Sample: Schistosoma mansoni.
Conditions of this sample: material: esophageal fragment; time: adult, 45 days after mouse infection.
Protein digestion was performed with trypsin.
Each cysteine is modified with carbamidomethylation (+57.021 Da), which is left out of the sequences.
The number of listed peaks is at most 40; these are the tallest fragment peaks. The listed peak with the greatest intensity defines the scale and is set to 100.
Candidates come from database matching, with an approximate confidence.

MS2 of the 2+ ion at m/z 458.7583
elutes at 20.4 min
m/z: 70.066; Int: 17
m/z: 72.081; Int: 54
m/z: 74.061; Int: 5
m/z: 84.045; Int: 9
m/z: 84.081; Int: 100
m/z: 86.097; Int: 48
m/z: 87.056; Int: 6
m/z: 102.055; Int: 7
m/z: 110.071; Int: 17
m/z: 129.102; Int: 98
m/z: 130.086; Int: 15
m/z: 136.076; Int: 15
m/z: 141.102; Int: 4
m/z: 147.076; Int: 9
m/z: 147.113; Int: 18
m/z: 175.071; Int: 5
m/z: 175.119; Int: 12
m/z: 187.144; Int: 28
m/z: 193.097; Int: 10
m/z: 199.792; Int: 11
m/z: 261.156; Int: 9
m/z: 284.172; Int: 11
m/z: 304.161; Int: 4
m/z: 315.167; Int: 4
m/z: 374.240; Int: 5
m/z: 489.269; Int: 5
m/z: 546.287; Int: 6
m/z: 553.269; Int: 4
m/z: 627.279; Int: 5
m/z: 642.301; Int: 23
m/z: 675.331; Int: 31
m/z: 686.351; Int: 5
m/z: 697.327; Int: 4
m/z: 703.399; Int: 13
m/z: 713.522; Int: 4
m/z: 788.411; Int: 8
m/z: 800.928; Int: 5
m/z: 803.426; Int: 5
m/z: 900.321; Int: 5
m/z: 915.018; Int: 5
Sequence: KADIDLNK (very strong)
Mods: none | Mass error: -0.5 ppm | Explained intensity: 49% | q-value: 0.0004 | Protein match: Small ribosomal subunit protein uS13 (G4VH28) | Location: 47-54 | Order taken from the database: A2-D3
Ions assigned:
* 84.08 = K-NH3 immonium
* 86.10 = L/I immonium
* 87.06 = N immonium
* 129.10 = y1-H2O
* 130.09 = y1-NH3
* 147.11 = y1
* 261.16 = y2
* 315.17 = b3
* 374.24 = y3
* 489.27 = y4
* 788.41 = y7